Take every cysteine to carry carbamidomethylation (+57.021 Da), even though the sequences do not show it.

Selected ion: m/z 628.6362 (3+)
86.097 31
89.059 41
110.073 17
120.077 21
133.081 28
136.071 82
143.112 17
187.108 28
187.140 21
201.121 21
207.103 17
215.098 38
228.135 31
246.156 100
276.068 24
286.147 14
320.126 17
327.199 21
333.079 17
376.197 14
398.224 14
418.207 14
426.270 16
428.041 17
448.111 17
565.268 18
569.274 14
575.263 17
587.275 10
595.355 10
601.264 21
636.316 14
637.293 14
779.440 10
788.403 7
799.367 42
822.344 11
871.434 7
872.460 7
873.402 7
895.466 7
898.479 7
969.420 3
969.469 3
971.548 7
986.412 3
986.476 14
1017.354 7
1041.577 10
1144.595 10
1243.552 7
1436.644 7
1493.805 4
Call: LNVVDCGDLVYAFGDAR (almost certain, 99%)
PTMs: only the fixed ones; Chemical formula: C82H126N22O27S; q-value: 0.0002; Stretches of unproven order: L1-N2, D5-D8, G14-D15, A16-R17
Ion assignments: L/I immonium = 86.097, b2 = 228.135, y2 = 246.156, int FGD = 320.126, b3 = 327.199, y4 = 418.207, b4 = 426.270, int DCGD = 448.111, y5 = 565.268, y6 = 636.316, y7 = 799.367, b8 = 873.402, b9-NH3 = 969.420, b9 = 986.476

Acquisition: Digestion was done with trypsin.